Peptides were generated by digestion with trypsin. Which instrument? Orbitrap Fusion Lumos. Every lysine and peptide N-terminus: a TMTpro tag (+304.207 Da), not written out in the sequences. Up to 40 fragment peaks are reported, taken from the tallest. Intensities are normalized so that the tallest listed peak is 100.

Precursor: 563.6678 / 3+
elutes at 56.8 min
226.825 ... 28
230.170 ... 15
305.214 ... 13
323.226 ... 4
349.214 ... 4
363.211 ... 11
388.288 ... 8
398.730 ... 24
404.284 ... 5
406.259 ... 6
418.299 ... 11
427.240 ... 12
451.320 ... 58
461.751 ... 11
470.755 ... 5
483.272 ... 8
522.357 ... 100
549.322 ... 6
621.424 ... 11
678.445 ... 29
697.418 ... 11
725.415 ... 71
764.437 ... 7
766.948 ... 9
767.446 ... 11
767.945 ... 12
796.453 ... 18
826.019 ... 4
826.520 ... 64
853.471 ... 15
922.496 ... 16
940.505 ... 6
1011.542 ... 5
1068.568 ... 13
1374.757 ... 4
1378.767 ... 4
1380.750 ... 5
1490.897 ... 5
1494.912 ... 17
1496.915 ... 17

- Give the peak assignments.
  whole tag (305.21), b1 (418.30), y1 (451.32), y2 (522.36), y3 (621.42), y4 (678.45), a4 (697.42), b4 (725.42), b5 (796.45), b6 (853.47), b7-H2O (922.50), b7 (940.51), b8 (1011.54), b9 (1068.57)

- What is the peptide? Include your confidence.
  LSGYAGSAGVAK [almost certain, 99%]

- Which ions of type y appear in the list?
  y1, y2, y3 and y4.

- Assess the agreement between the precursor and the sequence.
  The expected m/z is 563.6657, making the error +3.6 ppm.

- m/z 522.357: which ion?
  The ion y2 gives the peak at m/z 522.357; it corresponds to the last 2 residues (AK), charge 1+.